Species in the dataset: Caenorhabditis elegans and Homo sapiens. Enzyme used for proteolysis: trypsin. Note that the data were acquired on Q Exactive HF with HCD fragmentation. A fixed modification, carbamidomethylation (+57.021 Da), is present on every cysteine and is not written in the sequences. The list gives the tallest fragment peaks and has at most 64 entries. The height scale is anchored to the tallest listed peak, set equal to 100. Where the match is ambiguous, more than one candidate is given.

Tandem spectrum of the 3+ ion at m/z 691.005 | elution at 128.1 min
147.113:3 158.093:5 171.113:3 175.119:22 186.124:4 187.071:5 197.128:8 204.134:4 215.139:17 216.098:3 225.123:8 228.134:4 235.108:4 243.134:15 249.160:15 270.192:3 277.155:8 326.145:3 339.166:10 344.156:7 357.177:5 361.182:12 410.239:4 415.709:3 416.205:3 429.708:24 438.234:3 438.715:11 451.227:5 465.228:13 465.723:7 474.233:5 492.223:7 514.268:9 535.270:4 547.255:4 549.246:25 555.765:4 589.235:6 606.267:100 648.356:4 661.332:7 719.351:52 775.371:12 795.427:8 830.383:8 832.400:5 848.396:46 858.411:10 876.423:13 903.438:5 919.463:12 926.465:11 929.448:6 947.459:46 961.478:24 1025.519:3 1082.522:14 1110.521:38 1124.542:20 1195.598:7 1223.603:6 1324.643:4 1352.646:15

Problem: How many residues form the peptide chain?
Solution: 18 residues.

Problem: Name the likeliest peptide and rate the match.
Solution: LREDFNTAYLELGGMGER
Confidence: firm

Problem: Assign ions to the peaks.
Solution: 175.119 y1, 361.182 y3, 492.223 y4, 549.246 y5, 606.267 y6, 719.351 y7, 848.396 y8, 961.478 y9, 1124.542 y10, 270.192 b2, 514.268 b4, 661.332 b5, 775.371 b6, 876.423 b7, 438.715 b7²⁺, 947.459 b8, 474.233 b8²⁺, 1110.521 b9, 555.765 b9²⁺, 1223.603 b10, 1352.646 b11, 158.093 y1-NH3, 344.156 y3-NH3, 589.235 y6-NH3, 830.383 y8-H2O, 858.411 b7-H2O, 429.708 b7-H2O²⁺, 929.448 b8-H2O, 465.228 b8-H2O²⁺, 465.723 b8-NH3²⁺, 547.255 b9-NH3²⁺, 919.463 a8, 1082.522 a9, 171.113 int(LG), 187.071 int(GE), 215.139 int(LE-CO), 216.098 int(NT), 225.123 int(LE-H2O), 228.134 int(LGG), 235.108 int(AY), 243.134 int(LE), 249.160 int(YL-CO), 277.155 int(YL), 357.177 int(ELGG)